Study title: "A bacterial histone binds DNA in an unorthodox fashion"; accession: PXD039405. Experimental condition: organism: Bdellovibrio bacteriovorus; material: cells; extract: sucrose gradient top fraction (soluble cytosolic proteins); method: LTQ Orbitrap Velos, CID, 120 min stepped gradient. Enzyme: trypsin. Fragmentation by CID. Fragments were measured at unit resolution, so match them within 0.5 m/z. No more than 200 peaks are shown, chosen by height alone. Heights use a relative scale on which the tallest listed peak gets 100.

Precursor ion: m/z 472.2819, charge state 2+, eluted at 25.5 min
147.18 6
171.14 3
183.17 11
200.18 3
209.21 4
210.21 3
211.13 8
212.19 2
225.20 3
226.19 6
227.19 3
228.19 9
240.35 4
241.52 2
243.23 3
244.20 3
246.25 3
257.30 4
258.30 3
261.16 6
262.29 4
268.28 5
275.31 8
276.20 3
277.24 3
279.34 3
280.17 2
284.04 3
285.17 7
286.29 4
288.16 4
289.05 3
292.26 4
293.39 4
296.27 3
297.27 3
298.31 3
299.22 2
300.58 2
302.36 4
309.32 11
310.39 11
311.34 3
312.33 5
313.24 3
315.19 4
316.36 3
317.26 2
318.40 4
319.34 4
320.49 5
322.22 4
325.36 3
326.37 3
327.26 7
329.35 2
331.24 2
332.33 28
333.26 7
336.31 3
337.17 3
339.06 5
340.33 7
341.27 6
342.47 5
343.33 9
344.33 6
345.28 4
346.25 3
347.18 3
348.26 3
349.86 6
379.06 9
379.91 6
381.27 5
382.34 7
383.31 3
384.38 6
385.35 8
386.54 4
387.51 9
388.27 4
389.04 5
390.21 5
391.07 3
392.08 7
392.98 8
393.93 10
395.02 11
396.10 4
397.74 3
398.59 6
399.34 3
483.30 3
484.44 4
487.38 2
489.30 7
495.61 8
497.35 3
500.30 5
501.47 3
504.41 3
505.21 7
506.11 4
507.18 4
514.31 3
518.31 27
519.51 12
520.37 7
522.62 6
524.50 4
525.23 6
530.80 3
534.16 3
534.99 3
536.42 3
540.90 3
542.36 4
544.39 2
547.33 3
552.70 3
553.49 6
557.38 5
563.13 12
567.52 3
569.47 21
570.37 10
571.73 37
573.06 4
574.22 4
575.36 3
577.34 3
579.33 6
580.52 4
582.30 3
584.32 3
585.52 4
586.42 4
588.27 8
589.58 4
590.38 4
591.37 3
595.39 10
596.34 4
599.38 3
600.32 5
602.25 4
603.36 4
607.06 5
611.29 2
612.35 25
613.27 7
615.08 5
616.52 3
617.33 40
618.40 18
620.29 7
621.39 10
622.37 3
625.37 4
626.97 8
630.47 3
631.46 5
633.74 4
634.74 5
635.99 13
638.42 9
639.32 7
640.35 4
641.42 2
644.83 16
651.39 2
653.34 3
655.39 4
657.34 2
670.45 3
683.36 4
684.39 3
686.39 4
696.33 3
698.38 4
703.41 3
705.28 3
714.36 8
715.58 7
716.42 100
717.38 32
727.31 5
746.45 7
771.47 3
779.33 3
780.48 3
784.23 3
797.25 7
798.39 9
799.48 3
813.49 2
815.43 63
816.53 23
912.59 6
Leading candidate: KVVVADANK
Reliability: 0.99
Modifications: none
Molecular formula: C41H74N12O13
Mass error: -0.6 ppm
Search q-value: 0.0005
From protein: FHA domain-containing protein (B9G79_14330, A0A1Z3NAZ7)
Residues: 426-434
Organism: Bdellovibrio bacteriovorus
Measured neutral mass: 942.549 Da
Peak identities:
mz,ion
147.18,y1
200.18,a2
211.13,b2-NH3
228.19,b2
261.16,y2
309.32,b3-H2O or y6^2
327.26,b3
332.33,y3
497.35,b5
518.31,y5
519.51,y5 isotope
595.39,b6-NH3
596.34,b6-NH3 isotope
612.35,b6
613.27,b6 isotope
617.33,y6
618.40,y6 isotope
716.42,y7
717.38,y7 isotope
815.43,y8
816.53,y8 isotope